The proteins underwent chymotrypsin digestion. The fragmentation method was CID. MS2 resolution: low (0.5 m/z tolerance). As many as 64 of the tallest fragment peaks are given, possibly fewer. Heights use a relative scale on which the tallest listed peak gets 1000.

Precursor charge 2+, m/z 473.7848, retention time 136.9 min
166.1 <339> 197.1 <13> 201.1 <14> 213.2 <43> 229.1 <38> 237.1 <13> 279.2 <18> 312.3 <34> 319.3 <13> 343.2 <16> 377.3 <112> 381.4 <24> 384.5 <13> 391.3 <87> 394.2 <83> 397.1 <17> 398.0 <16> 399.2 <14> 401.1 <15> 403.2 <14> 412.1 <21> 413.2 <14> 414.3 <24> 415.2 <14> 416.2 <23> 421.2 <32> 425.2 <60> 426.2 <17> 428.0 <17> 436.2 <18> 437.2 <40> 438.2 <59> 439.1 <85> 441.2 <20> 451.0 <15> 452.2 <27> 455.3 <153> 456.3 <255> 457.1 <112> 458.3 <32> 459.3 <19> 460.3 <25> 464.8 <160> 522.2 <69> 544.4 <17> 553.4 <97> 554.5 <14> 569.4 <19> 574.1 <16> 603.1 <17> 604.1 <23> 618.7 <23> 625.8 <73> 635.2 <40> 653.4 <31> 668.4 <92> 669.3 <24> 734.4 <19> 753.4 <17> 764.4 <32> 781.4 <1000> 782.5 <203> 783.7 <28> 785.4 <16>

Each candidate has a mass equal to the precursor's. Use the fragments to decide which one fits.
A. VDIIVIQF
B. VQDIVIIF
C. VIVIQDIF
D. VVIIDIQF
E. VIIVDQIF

The peptide is VIVIQDIF (C). Series b and y, matched ions: 4 for A, 7 for B, 12 for C, 7 for D and 8 for E.

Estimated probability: 99%
Fragment ions:
- y1, 166.1
- y3, 394.2
- y4, 522.2
- y5, 635.2
- b2, 213.2
- b3, 312.3
- b4, 425.2
- b5, 553.4
- b6, 668.4
- b7, 781.4
- b7-NH3, 764.4
- parent-H2O++, 464.8
- b4 iso1, 426.2
- b5 iso1, 554.5
- b6 iso1, 669.3
- b7 iso1, 782.5